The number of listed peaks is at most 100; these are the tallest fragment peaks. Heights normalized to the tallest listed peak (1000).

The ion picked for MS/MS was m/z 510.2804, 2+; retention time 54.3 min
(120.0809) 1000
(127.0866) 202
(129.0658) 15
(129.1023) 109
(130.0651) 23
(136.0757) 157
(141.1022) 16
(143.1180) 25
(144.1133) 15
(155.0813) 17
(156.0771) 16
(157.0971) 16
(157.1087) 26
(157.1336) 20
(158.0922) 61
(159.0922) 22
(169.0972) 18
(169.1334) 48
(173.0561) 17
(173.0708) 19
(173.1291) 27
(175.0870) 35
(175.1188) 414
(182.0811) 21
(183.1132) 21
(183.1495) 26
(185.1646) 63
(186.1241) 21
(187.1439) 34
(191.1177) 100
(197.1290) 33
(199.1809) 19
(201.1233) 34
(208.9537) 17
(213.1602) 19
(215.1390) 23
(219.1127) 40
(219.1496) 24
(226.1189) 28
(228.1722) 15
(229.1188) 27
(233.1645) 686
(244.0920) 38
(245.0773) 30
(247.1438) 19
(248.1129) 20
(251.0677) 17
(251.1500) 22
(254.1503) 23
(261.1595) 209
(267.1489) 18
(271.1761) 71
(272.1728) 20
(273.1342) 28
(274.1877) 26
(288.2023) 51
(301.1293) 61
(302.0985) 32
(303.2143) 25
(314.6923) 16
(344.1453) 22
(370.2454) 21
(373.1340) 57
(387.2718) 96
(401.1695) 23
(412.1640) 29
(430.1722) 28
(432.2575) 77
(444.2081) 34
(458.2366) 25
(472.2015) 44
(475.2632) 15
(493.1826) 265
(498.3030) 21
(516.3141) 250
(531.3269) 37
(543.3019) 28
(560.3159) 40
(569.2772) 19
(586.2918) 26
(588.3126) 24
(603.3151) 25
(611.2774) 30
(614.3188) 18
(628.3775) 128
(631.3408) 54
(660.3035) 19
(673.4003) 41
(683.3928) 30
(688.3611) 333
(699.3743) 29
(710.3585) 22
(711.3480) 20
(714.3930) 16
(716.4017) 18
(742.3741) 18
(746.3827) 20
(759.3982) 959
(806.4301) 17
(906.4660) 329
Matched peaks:
120.0809: imm F
129.0658: internal-AG
157.1087: y1-H2O
158.0922: y1-NH3
173.0561: internal-GD
175.1188: y1
185.1646: internal-VL-CO
191.1177: internal-FA-CO
201.1233: internal-EV-CO
213.1602: internal-VL
219.1127: internal-FA
229.1188: internal-EV
233.1645: a2
244.0920: internal-AGD
245.0773: internal-DE
261.1595: b2
271.1761: y2-NH3
288.2023: y2
302.0985: internal-GDE
344.1453: internal-DEV
370.2454: y3-NH3
373.1340: internal-AGDE
387.2718: y3
401.1695: internal-GDEV
498.3030: y4-H2O
516.3141: y4
614.3188: y5-NH3
631.3408: y5
688.3611: y6
742.3741: y7-NH3
759.3982: y7
906.4660: y8
Suggested sequence: IFAGDEVLR (99%)
Explained intensity: 68%; Measured neutral mass: 1018.546 Da

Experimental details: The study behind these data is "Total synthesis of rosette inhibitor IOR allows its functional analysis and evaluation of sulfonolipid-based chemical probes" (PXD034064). The protein sample was treated with trypsin for digestion.